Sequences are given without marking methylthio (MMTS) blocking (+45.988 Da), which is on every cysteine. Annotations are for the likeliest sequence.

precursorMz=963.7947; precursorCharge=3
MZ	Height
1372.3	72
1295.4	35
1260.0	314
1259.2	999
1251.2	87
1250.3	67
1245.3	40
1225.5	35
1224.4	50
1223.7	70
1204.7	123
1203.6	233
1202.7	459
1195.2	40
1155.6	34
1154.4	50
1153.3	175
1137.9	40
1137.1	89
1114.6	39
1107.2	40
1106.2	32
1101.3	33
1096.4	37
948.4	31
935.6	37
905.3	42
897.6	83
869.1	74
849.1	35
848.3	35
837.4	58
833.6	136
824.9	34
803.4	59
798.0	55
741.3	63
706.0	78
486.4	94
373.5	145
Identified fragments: y3 +PEK 373.5 | y4 +L 486.4 | y7 +CAM 837.4 | y9 +MQ 1096.4 | y10 +G 1153.3 | y11 +A 1224.4 | y12 +A 1295.4 | b13^2+ 706.0 | b14^2+ +A 741.3 | b15^2+ +L 798.0 | b16^2+ +A 833.6 | b17^2+ +A 869.1 | b18^2+ +G 897.6 | b22^2+ 1137.1 | b23^2+ +M 1202.7 | b24^2+ +L 1259.2 | b26^2+ +PE 1372.3 | y8-NH3 948.4 | b24-H2O^2+ 1250.3 | y10 isotope 1154.4 | y11 isotope 1225.5
First choice: VLVFEDSHNGLQAALAAGMQCAMLPEK
Conf.: 90%
Modifications: only the fixed ones
Monoisotopic mass: 2888.3693 Da
Error: -2.4 ppm
Matched intensity: 68%
Backbone bonds with an ion: 11 of 26
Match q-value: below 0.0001
Species: Bemisia tabaci
Neutral mass: 2888.362 Da
Order taken from the database: V1-A13, M19-Q20, C21-A22, P25-E26

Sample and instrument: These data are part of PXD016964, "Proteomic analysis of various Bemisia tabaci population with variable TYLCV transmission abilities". The sample material stems from Bemisia tabaci. Whole-body proteomes of nine laboratory-reared whitefly populations from two cryptic species (MEAM1 and MED) differing in their ability to transmit Tomato yellow leaf curl virus were compared. The aim was to find insect and bacterial symbiont proteins associated with efficient virus transmission, with three biological and three technical replicates per population. Proteins were subjected to digestion with trypsin. The instrument used was LTQ Orbitrap Velos. Low-resolution MS/MS; allow 0.5 m/z on fragment masses.